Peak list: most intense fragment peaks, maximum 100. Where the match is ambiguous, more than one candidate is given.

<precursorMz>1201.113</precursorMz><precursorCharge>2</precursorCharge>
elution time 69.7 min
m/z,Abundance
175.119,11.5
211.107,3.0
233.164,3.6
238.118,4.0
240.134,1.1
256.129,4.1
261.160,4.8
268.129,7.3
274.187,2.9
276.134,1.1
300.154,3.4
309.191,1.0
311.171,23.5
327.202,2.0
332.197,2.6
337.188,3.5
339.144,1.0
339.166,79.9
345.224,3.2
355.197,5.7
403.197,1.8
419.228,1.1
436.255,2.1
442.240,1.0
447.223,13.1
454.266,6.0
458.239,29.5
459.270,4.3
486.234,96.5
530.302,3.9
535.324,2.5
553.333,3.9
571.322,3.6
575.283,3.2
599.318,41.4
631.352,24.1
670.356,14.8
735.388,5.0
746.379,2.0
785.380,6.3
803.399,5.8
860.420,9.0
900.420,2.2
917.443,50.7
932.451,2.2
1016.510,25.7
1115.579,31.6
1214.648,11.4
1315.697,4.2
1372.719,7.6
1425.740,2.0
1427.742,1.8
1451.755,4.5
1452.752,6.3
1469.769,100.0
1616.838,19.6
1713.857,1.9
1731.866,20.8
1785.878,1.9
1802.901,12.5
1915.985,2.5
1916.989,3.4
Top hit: (pyro)-QVGAFLADFPGTVVVGGGDTANAVR (prob. 0.99)
Theoretical neutral mass: 2400.2074 Da
Share of listed intensity explained: 97%
Cleavages seen: 23 of 24
From protein: Phosphoglycerate kinase (pgk, B5Y8I0)
Protein's organism: Coprothermobacter proteolyticus
Measured neutral mass: 2400.211 Da
Stretches of unproven order: Q1-V2
Fragment matches: 175.119: y1+; 211.107: b2+; 233.164: int(FL-CO); 238.118: int(PGT-H2O); 240.134: a3+; 256.129: int(PGT); 261.160: int(FL); 268.129: b3+; 274.187: y2+; 276.134: int(GAF); 300.154: int(LAD); 311.171: a4+; 332.197: int(AFL); 339.166: b4+; 345.224: y3+; 355.197: int(PGTV); 403.197: int(FPGT); 442.240: y4-NH3+; 447.223: int(FLAD); 454.266: int(PGTVV); 458.239: a5+; 459.270: y4+; 486.234: b5+; 530.302: y5+; 553.333: int(PGTVVV); 571.322: a6+; 599.318: b6+; 631.352: y6+; 670.356: b7+; 735.388: y16++; 746.379: y7+; 785.380: b8+; 803.399: y8+; 860.420: y9+; 900.420: y10-NH3+; 917.443: y10+; 932.451: b9+; 1016.510: y11+; 1115.579: y12+; 1214.648: y13+; 1315.697: y14+; 1372.719: y15+; 1451.755: y16-H2O+; 1452.752: y16-NH3+; 1469.769: y16+; 1616.838: y17+; 1713.857: y18-H2O+; 1731.866: y18+; 1785.878: y19-NH3+; 1802.901: y19+; 1915.985: y20+; 1916.989: y20+ isotope

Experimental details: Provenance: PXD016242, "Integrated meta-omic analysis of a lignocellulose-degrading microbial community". A cellulose-degrading, methane-producing microbial consortium (SEM1b) enriched from a biogas reactor was grown on spruce cellulose and sampled over its life cycle at eight time points in triplicate flasks. Metaproteomics, with metatranscriptomics and metabolomics, was used to estimate absolute protein and RNA levels and protein-to-RNA ratios per population over time. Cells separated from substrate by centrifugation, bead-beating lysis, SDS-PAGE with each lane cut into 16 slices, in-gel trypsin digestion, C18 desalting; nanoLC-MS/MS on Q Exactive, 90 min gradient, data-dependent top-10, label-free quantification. Sample details: organism: SEM1b microbial consortium (Ruminiclostridium thermocellum, Coprothermobacter proteolyticus, Methanothermobacter thermautotrophicus and others); material: cells from culture; medium: spruce cellulose medium; time: 13 h. Peptides were produced with trypsin as the protease. The fragmentation method was HCD, and the measurements were made on Q Exactive.